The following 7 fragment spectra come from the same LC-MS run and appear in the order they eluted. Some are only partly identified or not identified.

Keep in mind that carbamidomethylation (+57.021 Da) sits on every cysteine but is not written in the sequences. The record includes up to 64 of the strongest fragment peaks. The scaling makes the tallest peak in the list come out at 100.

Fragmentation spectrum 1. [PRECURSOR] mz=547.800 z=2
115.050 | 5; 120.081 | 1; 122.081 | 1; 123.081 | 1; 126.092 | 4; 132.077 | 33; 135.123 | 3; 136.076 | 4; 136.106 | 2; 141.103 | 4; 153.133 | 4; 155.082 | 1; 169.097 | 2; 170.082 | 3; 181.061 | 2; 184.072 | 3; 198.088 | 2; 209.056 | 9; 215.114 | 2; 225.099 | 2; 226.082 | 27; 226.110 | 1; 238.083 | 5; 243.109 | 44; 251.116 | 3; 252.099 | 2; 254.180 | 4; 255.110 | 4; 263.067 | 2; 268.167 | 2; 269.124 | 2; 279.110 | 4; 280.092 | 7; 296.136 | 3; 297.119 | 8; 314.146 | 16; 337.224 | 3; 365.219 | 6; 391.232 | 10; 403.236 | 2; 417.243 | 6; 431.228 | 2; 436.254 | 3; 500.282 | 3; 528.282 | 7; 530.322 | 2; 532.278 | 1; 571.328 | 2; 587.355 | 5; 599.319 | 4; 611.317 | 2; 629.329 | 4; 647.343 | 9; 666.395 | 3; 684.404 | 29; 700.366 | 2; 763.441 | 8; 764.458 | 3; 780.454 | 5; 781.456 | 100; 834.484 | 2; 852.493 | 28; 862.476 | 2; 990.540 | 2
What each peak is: 135.123 -> y1-18; 136.076 -> Y immonium; 136.106 -> y1-17; 141.103 -> int AP-28; 153.133 -> y1; 155.082 -> int PG; 169.097 -> int AP; 215.114 -> a2; 225.099 -> b2-18; 226.082 -> b2-17; 243.109 -> b2; 254.180 -> y2; 268.167 -> int PGL; 296.136 -> b3-18; 297.119 -> b3-17; 314.146 -> b3; 365.219 -> int PPGL; 391.232 -> y7^2; 417.243 -> y3; 431.228 -> int PGLY; 528.282 -> int PPGLY; 532.278 -> int PGLYT; 587.355 -> y5; 629.329 -> int PPGLYT; 666.395 -> y6-18; 684.404 -> y6; 763.441 -> y7-18; 781.456 -> y7; 834.484 -> y8-18; 852.493 -> y8
Proposed peptides:
#1 NQAPPGLYTK[Label:13C(6)] (very strong, 99%)
Intensity explained: 71%
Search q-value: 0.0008

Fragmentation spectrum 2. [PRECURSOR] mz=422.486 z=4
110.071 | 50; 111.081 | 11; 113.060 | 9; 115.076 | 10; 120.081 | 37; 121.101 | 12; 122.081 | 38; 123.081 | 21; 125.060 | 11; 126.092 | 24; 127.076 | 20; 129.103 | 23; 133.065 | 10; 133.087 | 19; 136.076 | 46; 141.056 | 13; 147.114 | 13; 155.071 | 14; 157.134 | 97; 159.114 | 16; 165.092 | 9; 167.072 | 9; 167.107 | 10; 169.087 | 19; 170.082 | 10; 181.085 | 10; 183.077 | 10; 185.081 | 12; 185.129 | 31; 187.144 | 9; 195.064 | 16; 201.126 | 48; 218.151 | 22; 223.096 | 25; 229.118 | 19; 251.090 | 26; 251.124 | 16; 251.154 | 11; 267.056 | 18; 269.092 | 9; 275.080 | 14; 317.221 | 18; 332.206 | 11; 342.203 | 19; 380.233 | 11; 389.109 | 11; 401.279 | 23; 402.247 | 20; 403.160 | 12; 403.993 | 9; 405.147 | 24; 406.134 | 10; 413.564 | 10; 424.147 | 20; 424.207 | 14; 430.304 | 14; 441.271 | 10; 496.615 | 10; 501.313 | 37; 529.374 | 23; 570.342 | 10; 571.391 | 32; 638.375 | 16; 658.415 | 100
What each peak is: 110.071 -> H immonium; 136.076 -> Y immonium; 183.077 -> b2-17; 251.154 -> y7^3; 402.247 -> y4; 496.615 -> y13^3; 501.313 -> y5; 638.375 -> y6
Proposed peptides:
#1 AQSVYHLHIHVLGGR (moderate, 65%)
#2 another sequence or form (very weak, 35%)

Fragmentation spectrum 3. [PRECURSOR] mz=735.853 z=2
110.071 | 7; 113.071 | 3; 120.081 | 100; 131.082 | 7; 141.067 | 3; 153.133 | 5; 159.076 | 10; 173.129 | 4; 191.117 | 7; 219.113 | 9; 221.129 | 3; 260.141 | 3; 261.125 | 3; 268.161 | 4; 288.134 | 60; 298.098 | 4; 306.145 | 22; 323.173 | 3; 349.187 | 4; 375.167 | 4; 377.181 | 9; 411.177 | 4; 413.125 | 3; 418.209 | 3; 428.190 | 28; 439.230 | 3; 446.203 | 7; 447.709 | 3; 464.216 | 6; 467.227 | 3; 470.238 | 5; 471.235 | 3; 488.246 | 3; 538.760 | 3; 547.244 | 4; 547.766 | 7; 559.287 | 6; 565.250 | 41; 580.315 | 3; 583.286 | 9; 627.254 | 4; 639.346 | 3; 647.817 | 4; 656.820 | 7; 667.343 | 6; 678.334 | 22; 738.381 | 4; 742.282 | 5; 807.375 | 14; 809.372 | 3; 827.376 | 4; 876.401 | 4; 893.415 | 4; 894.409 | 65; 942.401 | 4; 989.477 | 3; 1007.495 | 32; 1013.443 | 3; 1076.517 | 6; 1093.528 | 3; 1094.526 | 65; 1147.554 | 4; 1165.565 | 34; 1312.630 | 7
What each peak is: 110.071 -> H immonium; 120.081 -> F immonium; 131.082 -> a2; 141.067 -> b2-18; 153.133 -> y1; 159.076 -> b2; 191.117 -> int FA-28; 219.113 -> int FA; 268.161 -> y2; 288.134 -> b3-18; 298.098 -> int HC; 306.145 -> b3; 349.187 -> a4; 377.181 -> b4; 413.125 -> int HCD; 428.190 -> y3; 446.203 -> b5-18; 447.709 -> y7^2; 464.216 -> b5; 467.227 -> int SELH; 538.760 -> y9-18^2; 547.244 -> y4-18; 547.766 -> y9^2; 559.287 -> b6-18; 565.250 -> y4; 583.286 -> y10^2; 647.817 -> y11-18^2; 656.820 -> y11^2; 678.334 -> y5; 807.375 -> y6; 876.401 -> y7-18; 894.409 -> y7; 989.477 -> y8-18; 1007.495 -> y8; 1076.517 -> y9-18; 1094.526 -> y9; 1147.554 -> y10-18; 1165.565 -> y10; 1312.630 -> y11
Proposed peptides:
#1 GTFASLSELHCDK[Label:13C(6)] (very strong, 99%)
Intensity explained: 88%
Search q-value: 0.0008

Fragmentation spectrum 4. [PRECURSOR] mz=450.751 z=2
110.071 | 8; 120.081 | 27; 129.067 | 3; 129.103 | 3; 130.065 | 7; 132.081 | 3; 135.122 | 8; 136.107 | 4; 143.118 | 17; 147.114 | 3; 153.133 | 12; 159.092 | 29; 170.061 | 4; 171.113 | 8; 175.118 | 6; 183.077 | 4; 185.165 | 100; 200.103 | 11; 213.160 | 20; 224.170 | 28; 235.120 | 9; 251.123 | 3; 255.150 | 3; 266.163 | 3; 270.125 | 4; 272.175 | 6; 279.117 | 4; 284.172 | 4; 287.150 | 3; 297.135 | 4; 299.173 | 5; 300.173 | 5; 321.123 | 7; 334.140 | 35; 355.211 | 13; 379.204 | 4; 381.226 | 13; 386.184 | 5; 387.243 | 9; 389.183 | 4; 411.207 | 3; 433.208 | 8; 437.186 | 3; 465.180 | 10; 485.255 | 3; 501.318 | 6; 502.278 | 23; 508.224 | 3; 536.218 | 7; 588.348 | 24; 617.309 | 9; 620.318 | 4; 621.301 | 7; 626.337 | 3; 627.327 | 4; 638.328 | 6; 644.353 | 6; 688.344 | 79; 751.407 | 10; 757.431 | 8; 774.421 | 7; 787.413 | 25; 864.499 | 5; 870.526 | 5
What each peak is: 120.081 -> F immonium; 135.122 -> y1-18; 136.107 -> y1-17; 143.118 -> int VA-28; 153.133 -> y1; 171.113 -> int VA; 185.165 -> a2; 213.160 -> b2; 224.170 -> y2; 251.123 -> int FM-28; 279.117 -> int FM; 334.140 -> int ADF; 355.211 -> y3; 433.208 -> int VADF; 465.180 -> int ADFM; 485.255 -> y4-17; 502.278 -> y4; 617.309 -> y5; 688.344 -> y6; 787.413 -> y7
Proposed peptides:
#1 LVADFMAK[Label:13C(6)] (very strong, 99%)
Intensity explained: 61%
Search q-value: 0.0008

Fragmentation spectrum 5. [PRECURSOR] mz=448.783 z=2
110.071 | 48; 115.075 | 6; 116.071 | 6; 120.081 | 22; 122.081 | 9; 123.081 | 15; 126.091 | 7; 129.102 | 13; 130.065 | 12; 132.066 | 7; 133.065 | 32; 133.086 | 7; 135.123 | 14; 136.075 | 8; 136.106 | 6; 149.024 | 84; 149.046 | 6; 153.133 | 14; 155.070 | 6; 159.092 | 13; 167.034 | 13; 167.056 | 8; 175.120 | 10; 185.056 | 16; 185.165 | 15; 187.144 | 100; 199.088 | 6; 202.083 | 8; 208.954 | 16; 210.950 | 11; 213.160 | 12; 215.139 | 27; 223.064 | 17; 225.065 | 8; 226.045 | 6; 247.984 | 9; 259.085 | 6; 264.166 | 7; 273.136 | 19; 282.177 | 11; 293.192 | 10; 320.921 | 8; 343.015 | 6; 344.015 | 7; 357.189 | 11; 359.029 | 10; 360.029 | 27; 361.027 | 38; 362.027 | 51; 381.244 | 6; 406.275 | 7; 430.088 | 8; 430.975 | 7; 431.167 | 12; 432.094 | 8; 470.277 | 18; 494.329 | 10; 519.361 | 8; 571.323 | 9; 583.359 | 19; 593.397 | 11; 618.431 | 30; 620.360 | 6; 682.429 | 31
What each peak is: 135.123 -> y1-18; 136.106 -> y1-17; 153.133 -> y1; 187.144 -> a2; 215.139 -> b2; 293.192 -> y3-64; 357.189 -> y3; 406.275 -> y4-64; 470.277 -> y4; 519.361 -> y5-64; 583.359 -> y5; 618.431 -> y6-64; 682.429 -> y6
Proposed peptides:
#1 TLVLLM[Oxidation]GK[Label:13C(6)] (very strong, 99%)
Intensity explained: 29%
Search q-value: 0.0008

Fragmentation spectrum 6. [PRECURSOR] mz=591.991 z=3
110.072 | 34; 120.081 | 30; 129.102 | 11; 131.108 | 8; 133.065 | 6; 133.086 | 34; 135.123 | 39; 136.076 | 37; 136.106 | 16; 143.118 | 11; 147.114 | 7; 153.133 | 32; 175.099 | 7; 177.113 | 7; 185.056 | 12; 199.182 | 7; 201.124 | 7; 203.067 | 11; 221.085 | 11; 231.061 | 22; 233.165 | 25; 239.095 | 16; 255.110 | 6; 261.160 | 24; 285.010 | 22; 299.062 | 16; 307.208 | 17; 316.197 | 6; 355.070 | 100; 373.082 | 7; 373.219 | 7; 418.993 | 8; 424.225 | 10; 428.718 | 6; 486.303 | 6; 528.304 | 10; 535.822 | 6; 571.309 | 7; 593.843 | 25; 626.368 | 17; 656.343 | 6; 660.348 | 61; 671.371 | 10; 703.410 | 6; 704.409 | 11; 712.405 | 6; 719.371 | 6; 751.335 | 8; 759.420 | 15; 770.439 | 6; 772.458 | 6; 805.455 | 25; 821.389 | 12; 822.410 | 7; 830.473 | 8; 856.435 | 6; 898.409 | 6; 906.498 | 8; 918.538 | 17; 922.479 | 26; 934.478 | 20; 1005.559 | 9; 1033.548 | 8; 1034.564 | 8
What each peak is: 110.072 -> H immonium; 120.081 -> F immonium; 135.123 -> y1-18; 136.076 -> Y immonium; 136.106 -> y1-17; 153.133 -> y1; 203.067 -> a2; 231.061 -> b2; 316.197 -> y2; 373.219 -> y3; 428.718 -> b8^2; 486.303 -> y4; 528.304 -> y9^2; 626.368 -> y11^2; 704.409 -> y6; 719.371 -> b7; 772.458 -> y14^2; 805.455 -> y7; 856.435 -> b8; 918.538 -> y8
Proposed peptides:
#1 DDASK[Label:13C(6)]PVHLTAFLGYK[Label:13C(6)] (very strong, 99%)
Intensity explained: 35%
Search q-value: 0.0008

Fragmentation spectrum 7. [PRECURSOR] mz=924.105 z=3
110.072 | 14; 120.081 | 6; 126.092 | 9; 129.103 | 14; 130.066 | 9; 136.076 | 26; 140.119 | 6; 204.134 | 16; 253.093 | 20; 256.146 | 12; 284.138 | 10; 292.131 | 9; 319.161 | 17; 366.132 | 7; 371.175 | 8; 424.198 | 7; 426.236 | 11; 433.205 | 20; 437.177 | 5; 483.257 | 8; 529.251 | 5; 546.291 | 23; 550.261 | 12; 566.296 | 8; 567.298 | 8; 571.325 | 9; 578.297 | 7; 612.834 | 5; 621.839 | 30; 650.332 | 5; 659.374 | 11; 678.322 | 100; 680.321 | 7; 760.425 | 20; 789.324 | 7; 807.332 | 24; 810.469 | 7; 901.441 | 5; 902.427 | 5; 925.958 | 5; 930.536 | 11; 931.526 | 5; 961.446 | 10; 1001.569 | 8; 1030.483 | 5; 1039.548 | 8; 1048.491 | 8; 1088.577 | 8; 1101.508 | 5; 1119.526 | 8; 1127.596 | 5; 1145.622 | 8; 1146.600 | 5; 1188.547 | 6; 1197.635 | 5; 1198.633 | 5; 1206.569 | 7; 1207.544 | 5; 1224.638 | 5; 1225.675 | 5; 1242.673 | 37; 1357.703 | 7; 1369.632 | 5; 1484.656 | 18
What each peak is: 110.072 -> H immonium; 129.103 -> y1-18; 136.076 -> Y immonium; 204.134 -> y2; 253.093 -> b2; 256.146 -> int PW-28; 284.138 -> int PW; 319.161 -> y3; 366.132 -> int SYD; 371.175 -> int PWS; 426.236 -> int PSLQ; 433.205 -> y4; 437.177 -> b4; 546.291 -> y5; 550.261 -> b5; 650.332 -> a6; 659.374 -> y6; 678.322 -> b6; 760.425 -> y7; 961.446 -> b8; 1030.483 -> b9-18; 1048.491 -> b9; 1101.508 -> b10-18; 1119.526 -> b10; 1188.547 -> b11-18; 1206.569 -> b11; 1369.632 -> b12; 1484.656 -> b13
Proposed peptides:
#1 HDPSLQPWSASYDPGSAK[Malonyl]TILNN[Deamidated]GK (strong, 90%)
Intensity explained: 58%

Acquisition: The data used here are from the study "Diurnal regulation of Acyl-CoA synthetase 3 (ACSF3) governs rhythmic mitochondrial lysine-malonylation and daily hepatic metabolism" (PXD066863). Sample origin: Mus musculus. The study asks how the mitochondrial enzyme ACSF3 drives daily rhythms of protein lysine malonylation and hepatic metabolism. Livers from control shRNA and Acsf3 knockdown mice were collected around the clock, spiked with a common heavy SILAC liver reference, and malonylated peptides were enriched and quantified. Liver extracts in 8 M urea with inhibitors, mixed with heavy SILAC reference, reduced, alkylated, LysC/trypsin digested, HLB desalted; anti-malonyl-lysine immunoaffinity enrichment; nanoLC C18 90-min gradient on Orbitrap Exploris 480. Conditions of this sample: material: liver; genotype: Acsf3 knockdown (sh-Acsf3); time: 21 hour; extract: anti-malonyl-lysine antibody enrichment; spike-in: heavy SILAC liver reference mix. Cleaved with trypsin. Fragmentation was carried out by HCD, with Orbitrap Exploris 480 as the instrument.